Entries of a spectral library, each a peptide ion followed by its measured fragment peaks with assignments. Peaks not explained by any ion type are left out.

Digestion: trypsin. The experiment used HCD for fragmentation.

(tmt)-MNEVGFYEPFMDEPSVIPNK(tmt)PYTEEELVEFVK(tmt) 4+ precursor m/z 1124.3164
120.080 34 Imm-F
136.075 36 Imm-Y
167.080 16 int. PS-H2O
185.091 13 int. PS
217.132 29 int. PF-CO
230.169 56 tag ion
245.075 8 int. DE
245.127 25 int. PF
266.148 23 int. PSV-H2O
284.159 24 int. PSV
293.111 8 int. YE
376.273 57 y1
475.341 29 y2
491.192 33 int. PFMD
569.357 23 int. PNK(tmt)
576.297 7 a3
604.292 30 b3
620.232 12 int. PFMDE
622.408 35 y3
703.359 30 b4
733.440 8 y4-H2O
751.449 36 y4
760.380 42 b5
850.516 17 y5
879.453 18 a6
907.447 66 b6
963.598 9 y6
1042.514 8 a7
1070.509 37 b7
1140.621 63 y15²⁺
1171.556 14 a8
1197.163 10 y16²⁺
1199.551 100 b8
1338.738 11 y19²⁺
1711.887 15 y12
Confidence: 0.99

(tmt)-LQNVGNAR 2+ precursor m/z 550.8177
112.086 10 Imm-R-NH3
158.091 21 y1-NH3
175.118 50 y1
229.128 9 y2-NH3
230.169 100 tag ion
243.107 13 int. QN
246.155 9 y2
315.257 22 a1
343.170 9 y3-NH3
343.252 27 b1
417.218 11 y4
471.310 36 b2
516.286 12 y5
542.305 8 p-NH3²⁺
557.357 11 a3
585.352 67 b3
613.301 10 y6-NH3
630.327 16 y6
656.425 16 a4
684.419 19 b4
741.358 9 y7-NH3
741.440 27 b5
758.384 32 y7
827.487 8 a6
855.482 25 b6
Confidence: 0.99

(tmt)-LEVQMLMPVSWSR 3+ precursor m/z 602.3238
175.118 11 y1
230.169 43 tag ion
284.159 9 int. PVS
444.299 58 a2
472.294 38 b2
535.259 22 y4
571.361 37 b3
634.326 14 y5
671.424 12 a4
699.419 100 b4
731.378 76 y6
802.465 9 a5
830.458 51 b5
862.417 19 y7
943.541 11 b6
Confidence: 0.99

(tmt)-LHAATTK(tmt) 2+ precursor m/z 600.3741
110.070 29 Imm-H
230.169 100 tag ion
315.258 11 a1
343.252 14 b1
376.273 22 y1
452.315 8 a2
477.320 8 y2
480.310 10 b2
551.345 7 b3
649.405 13 y4
720.440 14 y5
Confidence: 0.95

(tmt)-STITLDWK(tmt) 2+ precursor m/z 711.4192
230.169 100 tag ion
317.200 9 b1
376.273 18 y1
390.252 5 a2
418.247 14 b2
503.335 6 a3
531.329 10 b3
562.351 34 y2
632.377 14 b4
677.376 10 y3
860.485 25 b6
891.508 7 y5
Confidence: 0.99